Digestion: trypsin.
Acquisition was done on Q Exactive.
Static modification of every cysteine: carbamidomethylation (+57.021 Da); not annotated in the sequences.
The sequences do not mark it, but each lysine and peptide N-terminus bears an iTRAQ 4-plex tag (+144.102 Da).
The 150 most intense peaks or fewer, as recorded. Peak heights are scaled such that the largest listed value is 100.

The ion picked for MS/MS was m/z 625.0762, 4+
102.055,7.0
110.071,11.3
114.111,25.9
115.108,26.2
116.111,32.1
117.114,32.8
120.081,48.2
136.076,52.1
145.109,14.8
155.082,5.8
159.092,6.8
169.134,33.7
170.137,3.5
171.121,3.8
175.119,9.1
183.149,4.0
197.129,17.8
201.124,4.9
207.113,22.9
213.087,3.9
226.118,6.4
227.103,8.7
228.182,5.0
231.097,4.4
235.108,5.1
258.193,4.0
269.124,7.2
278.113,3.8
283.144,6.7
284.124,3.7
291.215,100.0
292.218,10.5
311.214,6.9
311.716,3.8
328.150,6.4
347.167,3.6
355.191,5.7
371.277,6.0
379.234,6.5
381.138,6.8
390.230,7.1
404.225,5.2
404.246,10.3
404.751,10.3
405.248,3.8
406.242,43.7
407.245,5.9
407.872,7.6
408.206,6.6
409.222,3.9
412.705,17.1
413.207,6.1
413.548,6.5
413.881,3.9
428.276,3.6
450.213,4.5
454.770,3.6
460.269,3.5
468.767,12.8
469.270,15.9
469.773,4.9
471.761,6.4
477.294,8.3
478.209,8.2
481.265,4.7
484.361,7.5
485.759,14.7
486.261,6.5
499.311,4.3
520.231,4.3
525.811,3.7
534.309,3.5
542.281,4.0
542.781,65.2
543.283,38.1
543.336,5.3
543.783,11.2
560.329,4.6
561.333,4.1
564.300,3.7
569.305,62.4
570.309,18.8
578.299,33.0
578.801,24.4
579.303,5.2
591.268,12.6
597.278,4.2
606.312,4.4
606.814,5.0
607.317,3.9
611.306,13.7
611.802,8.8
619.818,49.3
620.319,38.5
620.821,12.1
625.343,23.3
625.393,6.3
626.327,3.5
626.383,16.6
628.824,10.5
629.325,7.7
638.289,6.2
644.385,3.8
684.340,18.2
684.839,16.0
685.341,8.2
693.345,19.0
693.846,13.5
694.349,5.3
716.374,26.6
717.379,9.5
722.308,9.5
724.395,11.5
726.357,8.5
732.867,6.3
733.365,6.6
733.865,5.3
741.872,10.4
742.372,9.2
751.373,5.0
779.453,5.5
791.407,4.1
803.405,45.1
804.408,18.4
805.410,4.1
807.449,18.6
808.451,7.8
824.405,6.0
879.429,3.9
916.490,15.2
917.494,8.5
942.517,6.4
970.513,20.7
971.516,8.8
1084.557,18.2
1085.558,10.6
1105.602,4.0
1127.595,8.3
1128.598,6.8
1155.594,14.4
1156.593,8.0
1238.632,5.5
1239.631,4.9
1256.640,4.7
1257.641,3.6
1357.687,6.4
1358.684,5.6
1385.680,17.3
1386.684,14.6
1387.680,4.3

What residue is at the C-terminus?
It is lysine (K).

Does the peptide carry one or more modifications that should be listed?
No, none.

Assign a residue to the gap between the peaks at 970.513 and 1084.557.
With a residue mass of 114.043, asparagine (N) matches the gap of 114.044.

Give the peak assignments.
- Imm-E, 102.055
- reporter ion, 114.111
- reporter ion, 115.108
- reporter ion, 116.111
- reporter ion, 117.114
- Imm-F, 120.081
- Imm-Y, 136.076
- cleaved tag, 145.109
- internal PV-CO, 169.134
- internal PV-CO M+1, 170.137
- internal PV, 197.129
- internal IS, 201.124
- internal SF-CO, 207.113
- internal ET-H2O, 213.087
- internal EP, 227.103
- internal ET, 231.097
- internal SF, 235.108
- internal YN, 278.113
- y1, 291.215
- y1 M+1, 292.218
- internal TEP, 328.150
- b5^2+, 404.225
- y2, 406.242
- y2 M+1, 407.245
- b6^2+, 485.759
- b6^2+ M+1, 486.261
- b7^2+, 542.781
- b7^2+ M+1, 543.283
- b3, 543.336
- b7^2+ M+2, 543.783
- y3, 569.305
- y3 M+1, 570.309
- b8^2+, 578.299
- b8^2+ M+1, 578.801
- b8^2+ M+2, 579.303
- b9-H2O^2+, 619.818
- b9-H2O^2+ M+1, 620.319
- b9-H2O^2+ M+2, 620.821
- b9^2+, 628.824
- b9^2+ M+1, 629.325
- b4, 644.385
- b10-H2O^2+, 684.340
- b10-H2O^2+ M+1, 684.839
- b10-H2O^2+ M+2, 685.341
- b10^2+, 693.345
- b10^2+ M+1, 693.846
- b10^2+ M+2, 694.349
- y4, 716.374
- y4 M+1, 717.379
- b11-H2O^2+, 732.867
- b11-NH3^2+, 733.365
- b11-NH3^2+ M+1, 733.865
- b11^2+, 741.872
- b11^2+ M+1, 742.372
- a5, 779.453
- b12^2+, 791.407
- y5, 803.405
- y5 M+1, 804.408
- y5 M+2, 805.410
- b5, 807.449
- b5 M+1, 808.451
- y6, 916.490
- y6 M+1, 917.494
- a6, 942.517
- b6, 970.513
- b6 M+1, 971.516
- b7, 1084.557
- b7 M+1, 1085.558
- a8, 1127.595
- a8 M+1, 1128.598
- b8, 1155.594
- b8 M+1, 1156.593
- b9-H2O, 1238.632
- b9-H2O M+1, 1239.631
- b9, 1256.640
- b9 M+1, 1257.641
- a10, 1357.687
- a10 M+1, 1358.684
- b10, 1385.680
- b10 M+1, 1386.684
- b10 M+2, 1387.680

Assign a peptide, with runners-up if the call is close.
{"RLETYYNATEPVISFYDK": 0.99}